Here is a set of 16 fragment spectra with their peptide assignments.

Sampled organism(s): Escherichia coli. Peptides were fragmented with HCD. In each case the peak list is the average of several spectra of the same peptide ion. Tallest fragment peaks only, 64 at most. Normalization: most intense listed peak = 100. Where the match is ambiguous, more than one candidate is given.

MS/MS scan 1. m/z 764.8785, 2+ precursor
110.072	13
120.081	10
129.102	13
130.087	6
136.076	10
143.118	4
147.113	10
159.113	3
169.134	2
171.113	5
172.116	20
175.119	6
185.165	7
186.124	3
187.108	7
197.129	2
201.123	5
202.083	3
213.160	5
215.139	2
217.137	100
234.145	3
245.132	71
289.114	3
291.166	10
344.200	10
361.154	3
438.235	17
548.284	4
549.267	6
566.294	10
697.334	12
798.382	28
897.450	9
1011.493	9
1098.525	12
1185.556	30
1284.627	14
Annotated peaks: immonium F = 120.081, y1-H2O = 129.102, y1-NH3 = 130.087, y1 = 147.113, int(VS-CO) = 159.113, int(LV-CO) = 185.165, int(VS) = 187.108, int(VT) = 201.123, int(SN) = 202.083, int(LV) = 213.160, a2 = 217.137, y2 = 234.145, b2 = 245.132, int(SSN) = 289.114, y3 = 291.166, b3 = 344.200, int(TMQ) = 361.154, y4 = 438.235, y5-H2O = 548.284, y5-NH3 = 549.267, y5 = 566.294, y6 = 697.334, y7 = 798.382, y8 = 897.450, y9 = 1011.493, y10 = 1098.525, y11 = 1185.556, y12 = 1284.627
Possible identities:
1. MLVSSNVTMQFGSK [99%]

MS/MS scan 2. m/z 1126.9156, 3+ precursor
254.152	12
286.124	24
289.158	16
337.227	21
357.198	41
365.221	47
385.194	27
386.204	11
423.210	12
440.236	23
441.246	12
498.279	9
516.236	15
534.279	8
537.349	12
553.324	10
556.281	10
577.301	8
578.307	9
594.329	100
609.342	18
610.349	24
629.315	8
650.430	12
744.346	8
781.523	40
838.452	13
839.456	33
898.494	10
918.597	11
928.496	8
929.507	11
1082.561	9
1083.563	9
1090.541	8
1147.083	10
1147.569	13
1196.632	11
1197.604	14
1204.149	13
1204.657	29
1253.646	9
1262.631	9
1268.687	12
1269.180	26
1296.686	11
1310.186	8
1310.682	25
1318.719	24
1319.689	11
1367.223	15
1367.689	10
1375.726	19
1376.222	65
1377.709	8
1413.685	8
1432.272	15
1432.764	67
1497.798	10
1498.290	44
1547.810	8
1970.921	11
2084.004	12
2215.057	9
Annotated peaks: b3 = 286.124, a4 = 357.198, b4 = 385.194, b4 13C = 386.204, b5 = 516.236, b6 = 629.315, b7 = 744.346, y8 = 781.523, y9 = 918.597, y22 2+ = 1204.149, y22 2+ 13C = 1204.657, y23 2+ = 1268.687, y23 2+ 13C = 1269.180, y25-NH3 2+ = 1367.223, y25 2+ = 1375.726, y26 2+ = 1432.272, y27 2+ = 1497.798
Possible identities:
1. MGPVMLDVEGYELDAEEREILAHPLVGGLIL [90%]

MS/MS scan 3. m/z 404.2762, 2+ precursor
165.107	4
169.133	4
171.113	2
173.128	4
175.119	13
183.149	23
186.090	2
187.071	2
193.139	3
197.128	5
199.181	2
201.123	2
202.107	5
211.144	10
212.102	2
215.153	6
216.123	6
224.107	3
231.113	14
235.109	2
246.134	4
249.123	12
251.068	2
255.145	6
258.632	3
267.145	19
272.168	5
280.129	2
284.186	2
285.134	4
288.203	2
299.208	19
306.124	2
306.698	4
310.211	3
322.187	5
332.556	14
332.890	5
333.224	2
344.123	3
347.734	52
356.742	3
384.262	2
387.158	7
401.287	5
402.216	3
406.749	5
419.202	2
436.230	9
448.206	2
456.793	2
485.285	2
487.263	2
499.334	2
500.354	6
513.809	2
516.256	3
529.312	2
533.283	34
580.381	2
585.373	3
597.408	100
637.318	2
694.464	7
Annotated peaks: int(PV-CO) = 169.133, y1 = 175.119, a2 = 183.149, int(PV) = 197.128, b2 = 211.144, y2 = 288.203, y5 2+ = 299.208, int(PVI) = 310.211, y6 2+ = 347.734, y3-NH3 = 384.262, y3 = 401.287, y4 = 500.354, y5-NH3 = 580.381, y5 = 597.408, y6 = 694.464
Possible identities:
1. LPPVILR [99%]

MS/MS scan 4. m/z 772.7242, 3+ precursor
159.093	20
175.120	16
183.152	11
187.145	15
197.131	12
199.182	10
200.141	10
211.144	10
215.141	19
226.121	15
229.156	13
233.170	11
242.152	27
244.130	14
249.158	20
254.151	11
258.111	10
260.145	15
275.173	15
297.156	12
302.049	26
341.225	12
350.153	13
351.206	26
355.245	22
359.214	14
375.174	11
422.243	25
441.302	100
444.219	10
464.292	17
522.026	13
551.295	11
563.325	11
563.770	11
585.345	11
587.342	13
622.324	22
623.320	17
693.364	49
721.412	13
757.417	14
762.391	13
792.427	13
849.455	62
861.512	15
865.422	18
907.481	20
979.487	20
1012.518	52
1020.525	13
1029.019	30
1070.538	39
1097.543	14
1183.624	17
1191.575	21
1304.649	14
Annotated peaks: immonium W = 159.093, int(ADA) = 258.111, b2 = 260.145, y3 = 351.206, b3 = 359.214, y4 = 464.292, y6 = 721.412, y15 2+ = 865.422, y8 = 907.481, y17 2+ = 979.487, y18-NH3 2+ = 1020.525, y18 2+ = 1029.019, y9 = 1070.538, y10 = 1183.624
Possible identities:
1. MKVDIDTSDKLYADAWLGFK [99%]
Probable second peptide in the scan: YGILGVEMEAAGIYGVAAEFGAK [z=3] - y3 = 275.173, y4 = 422.243, y5 = 551.295, y6 = 622.324, y7 = 693.364, y8 = 792.427, y9 = 849.455, y10 = 1012.518, b12 = 1191.575

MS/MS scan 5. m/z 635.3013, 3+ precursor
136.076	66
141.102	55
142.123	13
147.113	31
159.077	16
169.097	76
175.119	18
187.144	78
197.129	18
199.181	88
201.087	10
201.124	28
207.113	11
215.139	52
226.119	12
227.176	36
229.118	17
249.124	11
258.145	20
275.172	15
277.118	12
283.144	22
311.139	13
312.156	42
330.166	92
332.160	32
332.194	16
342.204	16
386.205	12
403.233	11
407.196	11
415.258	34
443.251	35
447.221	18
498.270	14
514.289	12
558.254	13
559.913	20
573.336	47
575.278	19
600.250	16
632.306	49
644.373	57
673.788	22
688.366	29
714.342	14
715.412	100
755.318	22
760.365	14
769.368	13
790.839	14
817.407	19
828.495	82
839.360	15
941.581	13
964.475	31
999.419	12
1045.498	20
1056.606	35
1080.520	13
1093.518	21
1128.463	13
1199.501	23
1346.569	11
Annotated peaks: immonium Y = 136.076, y1 = 147.113, a2 = 199.181, b2 = 227.176, y2-H2O = 258.145, int(PAY) = 332.160, y3 = 407.196, y14 3+ = 559.913, y10 2+ = 600.250, y5 = 632.306, y11 2+ = 673.788, y12 2+ = 755.318, y6 = 769.368, y13 2+ = 790.839, y14 2+ = 839.360, y8 = 999.419, y9 = 1128.463, y10 = 1199.501, y11 = 1346.569
Possible identities:
1. LLPAYFAEDDHPQMEK [99%]

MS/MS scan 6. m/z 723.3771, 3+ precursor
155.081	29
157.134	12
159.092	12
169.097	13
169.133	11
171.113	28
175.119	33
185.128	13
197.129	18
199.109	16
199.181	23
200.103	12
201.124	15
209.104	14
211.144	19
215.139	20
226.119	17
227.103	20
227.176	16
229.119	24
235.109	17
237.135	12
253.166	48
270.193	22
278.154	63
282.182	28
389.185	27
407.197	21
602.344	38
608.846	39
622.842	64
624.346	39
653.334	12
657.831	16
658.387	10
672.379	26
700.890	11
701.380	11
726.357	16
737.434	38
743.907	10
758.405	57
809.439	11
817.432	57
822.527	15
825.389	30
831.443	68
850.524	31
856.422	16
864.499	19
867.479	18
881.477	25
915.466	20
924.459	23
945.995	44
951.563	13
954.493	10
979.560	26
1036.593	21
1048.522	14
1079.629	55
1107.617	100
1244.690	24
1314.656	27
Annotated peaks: int(PG) = 155.081, b3-H2O 2+ = 175.119, int(LL-CO) = 199.181, int(VE-CO) = 201.124, int(AH) = 209.104, int(PGA) = 226.119, int(LL) = 227.176, int(VE) = 229.119, int(HV) = 237.135, b2-NH3 = 253.166, b2 = 270.193, y2 = 278.154, y3-H2O = 389.185, y3 = 407.197, b12 2+ = 622.842, b6 = 624.346, y5 = 653.334, b13 2+ = 672.379, b14 2+ = 700.890, b14 2+ 13C = 701.380, b7 = 737.434, b15 2+ = 758.405, a8 = 822.527, y7 = 825.389, b8 = 850.524, b17 2+ = 881.477, y8 = 924.459, b18 2+ = 945.995, a9 = 951.563, b9 = 979.560, b10 = 1036.593, a11 = 1079.629, b11 = 1107.617, b12 = 1244.690
Possible identities:
1. LRPGAELLEGAHVGN(deam)FVEMK [99%]

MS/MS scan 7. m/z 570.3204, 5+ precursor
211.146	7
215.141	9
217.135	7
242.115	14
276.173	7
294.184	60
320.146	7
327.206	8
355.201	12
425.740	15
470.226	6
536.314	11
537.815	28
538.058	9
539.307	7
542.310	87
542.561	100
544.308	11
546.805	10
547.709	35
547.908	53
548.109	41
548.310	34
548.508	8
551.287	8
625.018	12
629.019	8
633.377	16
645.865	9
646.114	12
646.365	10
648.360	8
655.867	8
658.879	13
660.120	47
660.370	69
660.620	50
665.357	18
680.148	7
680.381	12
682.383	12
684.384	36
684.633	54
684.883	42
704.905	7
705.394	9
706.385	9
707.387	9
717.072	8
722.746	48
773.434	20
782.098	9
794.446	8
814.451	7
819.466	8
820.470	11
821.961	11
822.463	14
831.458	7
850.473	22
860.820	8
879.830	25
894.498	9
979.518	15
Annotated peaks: b2 = 211.146, int(PGS) = 242.115, y2-H2O = 276.173, y2 = 294.184, a4 = 327.206, b4 = 355.201, y7 2+ = 425.740, y4 = 536.314, y9 2+ = 546.805, y24 5+ = 547.709, y24 5+ 13C = 547.908, y24 5+ 13C2 = 548.109, y24 5+ 13C3 = 548.310, y5 = 665.357, b7 = 682.383, y18 3+ = 722.746, y7 = 850.473, y22 3+ = 860.820, y23 3+ = 879.830, y8 = 979.518
Possible identities:
1. LPGSLVDVRPVRDTLHLEGKELEFK [90%]

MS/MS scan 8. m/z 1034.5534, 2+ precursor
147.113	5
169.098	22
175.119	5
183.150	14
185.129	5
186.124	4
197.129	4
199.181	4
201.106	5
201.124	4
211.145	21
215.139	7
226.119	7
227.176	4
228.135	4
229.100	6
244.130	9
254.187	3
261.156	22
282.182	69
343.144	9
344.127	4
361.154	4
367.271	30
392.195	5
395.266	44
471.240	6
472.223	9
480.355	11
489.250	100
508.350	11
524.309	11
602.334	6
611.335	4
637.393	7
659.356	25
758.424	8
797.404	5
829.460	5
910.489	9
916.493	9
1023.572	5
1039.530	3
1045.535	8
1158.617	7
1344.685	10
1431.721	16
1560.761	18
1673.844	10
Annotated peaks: y1 = 147.113, int(PA) = 169.098, a2 = 183.150, int(AL) = 185.129, int(LI-CO) = 199.181, int(PM-CO) = 201.106, b2 = 211.145, int(LI) = 227.176, int(AVG) = 228.135, int(PM) = 229.100, y2-NH3 = 244.130, a3 = 254.187, y2 = 261.156, b3 = 282.182, int(PMN) = 343.144, a4 = 367.271, y3 = 392.195, b4 = 395.266, y4-H2O = 471.240, y4-NH3 = 472.223, a5 = 480.355, y4 = 489.250, b5 = 508.350, int(PALIE) = 524.309, y5 = 602.334, int(PALIES) = 611.335, b6 = 637.393, y6 = 659.356, y7 = 758.424, y8 = 829.460, b9 = 910.489, y9 = 916.493, b10 = 1023.572, y10 = 1045.535, y11 = 1158.617, y13 = 1344.685, y14 = 1431.721, y15 = 1560.761, y16 = 1673.844
Possible identities:
1. LPALIESGELESAVGLPMNK [99%]

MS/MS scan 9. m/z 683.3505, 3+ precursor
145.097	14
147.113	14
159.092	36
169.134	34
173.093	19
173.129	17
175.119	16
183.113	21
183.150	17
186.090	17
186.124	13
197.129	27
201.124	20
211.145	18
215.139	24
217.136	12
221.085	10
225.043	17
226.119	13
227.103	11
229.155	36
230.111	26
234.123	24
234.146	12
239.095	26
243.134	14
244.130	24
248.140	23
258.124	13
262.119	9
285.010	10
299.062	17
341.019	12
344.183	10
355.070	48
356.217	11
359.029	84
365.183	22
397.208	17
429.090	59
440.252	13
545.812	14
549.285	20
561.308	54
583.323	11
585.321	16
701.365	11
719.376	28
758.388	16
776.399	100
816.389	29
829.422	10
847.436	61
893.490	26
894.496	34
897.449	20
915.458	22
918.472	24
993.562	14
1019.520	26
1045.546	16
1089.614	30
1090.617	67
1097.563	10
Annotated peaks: y1 = 147.113, immonium W = 159.092, a2 = 173.129, b2-H2O = 183.113, int(AGG) = 186.090, b2 = 201.124, int(TAA-H2O) = 226.119, y2 = 234.146, int(TAA) = 244.130, y3 = 365.183, y5 = 561.308, y7-H2O = 701.365, y7 = 719.376, y8-H2O = 758.388, y8 = 776.399, y9-H2O = 829.422, y9 = 847.436, y18-H2O 2+ = 915.458, y10 = 918.472, y11 = 1019.520
Possible identities:
1. LSWN(deam)TIDVVTAAGGTPVMSK [99%]

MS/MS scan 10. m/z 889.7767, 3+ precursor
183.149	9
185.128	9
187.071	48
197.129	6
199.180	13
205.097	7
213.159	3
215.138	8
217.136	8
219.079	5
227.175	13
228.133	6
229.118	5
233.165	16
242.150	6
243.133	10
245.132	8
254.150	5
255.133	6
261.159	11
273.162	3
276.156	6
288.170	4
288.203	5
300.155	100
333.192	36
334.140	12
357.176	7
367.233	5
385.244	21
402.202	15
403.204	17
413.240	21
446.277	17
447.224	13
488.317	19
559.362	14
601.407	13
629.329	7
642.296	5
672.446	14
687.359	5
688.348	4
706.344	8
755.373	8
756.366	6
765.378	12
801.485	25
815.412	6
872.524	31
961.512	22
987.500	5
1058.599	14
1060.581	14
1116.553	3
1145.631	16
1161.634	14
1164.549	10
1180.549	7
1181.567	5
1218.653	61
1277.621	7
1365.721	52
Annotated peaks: a2 = 217.136, b2 = 245.132, y2 = 288.203, b4 = 403.204, y4 = 488.317, y5 = 601.407, y6 = 672.446, y7 = 801.485, y8 = 872.524, y9 = 1058.599, y10 = 1145.631, y23 2+ = 1277.621
Possible identities:
1. LMSAIPLN(deam)GVC(cam)DSYSWAEAISLLR [90%]

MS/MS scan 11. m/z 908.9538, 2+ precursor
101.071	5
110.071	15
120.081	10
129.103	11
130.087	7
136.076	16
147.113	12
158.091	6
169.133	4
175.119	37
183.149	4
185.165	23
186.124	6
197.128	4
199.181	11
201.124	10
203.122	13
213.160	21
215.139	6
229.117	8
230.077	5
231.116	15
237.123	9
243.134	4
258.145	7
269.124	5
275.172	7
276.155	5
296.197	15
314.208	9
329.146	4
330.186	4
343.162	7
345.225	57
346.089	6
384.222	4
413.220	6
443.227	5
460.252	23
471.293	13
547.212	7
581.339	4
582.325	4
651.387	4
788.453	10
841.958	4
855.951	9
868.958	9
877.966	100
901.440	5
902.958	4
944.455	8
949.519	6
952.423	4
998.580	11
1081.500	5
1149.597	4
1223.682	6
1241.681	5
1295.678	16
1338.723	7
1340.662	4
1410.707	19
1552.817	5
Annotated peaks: immonium Q = 101.071, y1-H2O = 129.103, y1-NH3 = 130.087, immonium Y = 136.076, y1 = 147.113, a2 = 185.165, b2 = 213.160, y2-H2O = 258.145, y2 = 276.155, b3-H2O = 296.197, b3 = 314.208
Possible identities:
1. LVTYPGN(deam)YDQYLLEK [90%]

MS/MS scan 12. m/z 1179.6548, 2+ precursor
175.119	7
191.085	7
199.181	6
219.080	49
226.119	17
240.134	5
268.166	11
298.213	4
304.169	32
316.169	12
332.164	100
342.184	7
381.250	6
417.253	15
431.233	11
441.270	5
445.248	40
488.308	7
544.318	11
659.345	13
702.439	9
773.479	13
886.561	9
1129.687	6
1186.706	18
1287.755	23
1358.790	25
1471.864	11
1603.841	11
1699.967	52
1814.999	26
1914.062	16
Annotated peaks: a2 = 191.085, b2 = 219.080, b3-CH4SO = 268.166, int(ALI) = 298.213, a3 = 304.169, int(MLA) = 316.169, b3 = 332.164, int(PML) = 342.184, b4-CH4SO = 381.250, a4 = 417.253, int(LIVD) = 441.270, b4 = 445.248, y4 = 488.308, b5 = 544.318, b6 = 659.345, y6 = 702.439, y7 = 773.479, y8 = 886.561, y11 = 1129.687, y12 = 1186.706, y13 = 1287.755, y14 = 1358.790, y15 = 1471.864, y17 = 1699.967, y18 = 1814.999, y19 = 1914.062
Possible identities:
1. M(ox)ALIVDPMLATGGSVIATIDLLK [99%]

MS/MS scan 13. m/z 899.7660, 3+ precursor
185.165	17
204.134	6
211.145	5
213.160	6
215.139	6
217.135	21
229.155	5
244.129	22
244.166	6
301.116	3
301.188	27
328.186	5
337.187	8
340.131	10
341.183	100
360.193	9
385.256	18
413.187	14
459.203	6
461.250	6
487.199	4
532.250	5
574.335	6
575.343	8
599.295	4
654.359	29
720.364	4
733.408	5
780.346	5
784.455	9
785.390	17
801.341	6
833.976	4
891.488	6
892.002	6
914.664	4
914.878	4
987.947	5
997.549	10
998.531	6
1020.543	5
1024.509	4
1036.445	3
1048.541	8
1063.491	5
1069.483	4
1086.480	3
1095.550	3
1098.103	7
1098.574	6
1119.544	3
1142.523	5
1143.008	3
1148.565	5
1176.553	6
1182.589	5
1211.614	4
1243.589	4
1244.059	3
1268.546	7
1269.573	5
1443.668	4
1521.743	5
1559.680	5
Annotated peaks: y3 = 385.256, y6 = 654.359, y7 = 785.390, b15 2+ = 801.341, y9 = 997.549, b12 = 1268.546
Possible identities:
1. MATPHINAEMGDFADVVLMPGDPLR [90%]

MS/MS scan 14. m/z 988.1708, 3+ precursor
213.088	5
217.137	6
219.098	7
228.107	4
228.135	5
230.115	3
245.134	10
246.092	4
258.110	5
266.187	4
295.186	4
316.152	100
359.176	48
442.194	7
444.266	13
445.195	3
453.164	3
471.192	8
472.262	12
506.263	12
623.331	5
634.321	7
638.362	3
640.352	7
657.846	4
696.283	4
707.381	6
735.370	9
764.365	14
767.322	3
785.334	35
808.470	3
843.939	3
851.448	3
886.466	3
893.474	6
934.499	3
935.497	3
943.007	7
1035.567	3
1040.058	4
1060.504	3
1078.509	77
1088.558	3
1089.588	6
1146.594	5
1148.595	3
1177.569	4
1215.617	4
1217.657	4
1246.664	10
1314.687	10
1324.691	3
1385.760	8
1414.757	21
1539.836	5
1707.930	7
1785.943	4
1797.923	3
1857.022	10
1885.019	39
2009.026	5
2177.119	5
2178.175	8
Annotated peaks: int(PD) = 213.088, a2 = 217.137, y2 = 219.098, int(NL) = 228.135, int(QE-CO) = 230.115, b2 = 245.134, int(MN) = 246.092, int(QE) = 258.110, y3 = 316.152, b3 = 359.176, a4 = 444.266, y4 = 445.195, b4 = 472.262, int(PPVPD) = 506.263, b6-NH3 = 623.331, int(PPVPDQ) = 634.321, int(PREGVV) = 638.362, b6 = 640.352, int(PDQEPE) = 696.283, y7-H2O = 767.322, y7 = 785.334, b16 2+ = 843.939, b8 = 851.448, b17 2+ = 893.474, b18-NH3 2+ = 934.499, b18 2+ = 943.007, b20 2+ = 1040.058, y10 = 1078.509, b21 2+ = 1089.588, y11 = 1177.569, b17 = 1785.943, y17-NH3 = 1797.923, a18 = 1857.022, b18 = 1885.019, b21 = 2178.175
Possible identities:
1. LMNLPAPNPEAPREGVVVPPVPDQEPEA [99%]

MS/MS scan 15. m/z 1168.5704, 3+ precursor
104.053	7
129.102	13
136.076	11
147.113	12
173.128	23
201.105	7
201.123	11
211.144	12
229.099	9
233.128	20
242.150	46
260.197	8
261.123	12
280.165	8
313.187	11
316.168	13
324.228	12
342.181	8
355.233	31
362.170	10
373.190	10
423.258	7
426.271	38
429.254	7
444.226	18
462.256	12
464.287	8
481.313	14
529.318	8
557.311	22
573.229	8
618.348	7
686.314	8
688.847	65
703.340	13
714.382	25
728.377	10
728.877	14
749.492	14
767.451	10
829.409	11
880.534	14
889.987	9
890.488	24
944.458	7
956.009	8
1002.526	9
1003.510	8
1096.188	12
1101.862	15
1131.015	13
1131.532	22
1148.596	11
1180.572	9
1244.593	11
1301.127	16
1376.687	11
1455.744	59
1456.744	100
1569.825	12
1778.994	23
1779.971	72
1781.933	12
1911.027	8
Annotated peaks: y1-H2O = 129.102, immonium Y = 136.076, y1 = 147.113, a2 = 173.128, b2 = 201.123, y2 = 260.197, b3-H2O = 280.165, y3 = 423.258, y6 = 714.382, y7 = 829.409, y29 3+ = 1101.862, y20 2+ = 1131.015, y20 2+ 13C = 1131.532, y22 2+ = 1244.593, y23 2+ = 1301.127
Possible identities:
1. LSPYTNNIIQVWTSGTGVNKDQEEN(deam)GYAYIK [90%]

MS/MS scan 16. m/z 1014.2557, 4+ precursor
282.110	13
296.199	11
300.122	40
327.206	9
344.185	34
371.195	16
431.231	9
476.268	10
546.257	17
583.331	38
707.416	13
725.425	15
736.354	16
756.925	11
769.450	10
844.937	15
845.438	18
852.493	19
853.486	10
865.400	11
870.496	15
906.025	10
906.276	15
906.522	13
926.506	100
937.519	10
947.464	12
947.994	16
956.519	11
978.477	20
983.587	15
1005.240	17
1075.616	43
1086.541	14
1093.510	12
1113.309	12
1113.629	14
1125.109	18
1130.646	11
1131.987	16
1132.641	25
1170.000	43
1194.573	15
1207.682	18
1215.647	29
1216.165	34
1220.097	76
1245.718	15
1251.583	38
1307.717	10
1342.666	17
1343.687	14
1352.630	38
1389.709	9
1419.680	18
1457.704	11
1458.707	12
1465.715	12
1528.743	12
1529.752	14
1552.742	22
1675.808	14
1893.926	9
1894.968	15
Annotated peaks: int(PSD-H2O) = 282.110, int(PSD) = 300.122, int(PGLY) = 431.231, int(PGLYD) = 546.257, b7 = 769.450, b8-H2O = 852.493, b8-NH3 = 853.486, b8 = 870.496, y15 2+ = 947.464, y7 = 956.519, b9 = 983.587, b10-NH3 = 1113.629, b10 = 1130.646, y20 2+ = 1220.097, y10 = 1342.666, y10 13C = 1343.687, y11 = 1457.704, y11 13C = 1458.707, y12 = 1528.743, y12 13C = 1529.752, y13 = 1675.808, y15 = 1893.926, b33-H2O 2+ = 1894.968
Possible identities:
1. LLKGEDITLFSPSDVPGLYDAFFADQEEFERLYTK [90%]